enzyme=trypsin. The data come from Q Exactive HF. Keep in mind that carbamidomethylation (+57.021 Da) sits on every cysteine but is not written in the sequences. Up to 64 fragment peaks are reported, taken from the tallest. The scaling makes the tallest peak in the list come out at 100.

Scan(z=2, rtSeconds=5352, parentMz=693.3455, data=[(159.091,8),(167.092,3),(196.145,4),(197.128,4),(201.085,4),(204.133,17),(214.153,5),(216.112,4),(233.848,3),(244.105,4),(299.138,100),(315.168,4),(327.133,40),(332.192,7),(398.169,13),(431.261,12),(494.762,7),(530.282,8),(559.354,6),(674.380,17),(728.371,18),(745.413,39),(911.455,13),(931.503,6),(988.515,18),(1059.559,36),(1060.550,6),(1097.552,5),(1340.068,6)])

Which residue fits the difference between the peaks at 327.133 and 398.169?
A gap of 71.036 fits alanine (A), residue mass 71.037.

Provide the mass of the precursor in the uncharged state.
Applying (m/z − 1.00728) × 2 yields 1384.676 Da.

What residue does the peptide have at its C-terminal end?
Lysine (K).

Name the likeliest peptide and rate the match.
YYAGWADKVQGK, almost certain, 99%

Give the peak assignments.
imm(W) 159.091, y2 204.133, internal-GW-CO 216.112, internal-GW 244.105, a2 299.138, y3-NH3 315.168, b2 327.133, y3 332.192, b3 398.169, y4 431.261, y9++ 494.762, y10++ 530.282, y5 559.354, y6 674.380, y7 745.413, y8 931.503, y9 988.515, y10 1059.559

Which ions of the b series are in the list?
b2 and b3.

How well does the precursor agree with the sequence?
Calculation gives m/z 693.3461, hence an error of -0.8 ppm.

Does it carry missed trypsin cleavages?
Cleavage was missed after K8, for a total of 1.

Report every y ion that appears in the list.
y2, y3, y4, y5, y6, y7, y8, y9 and y10.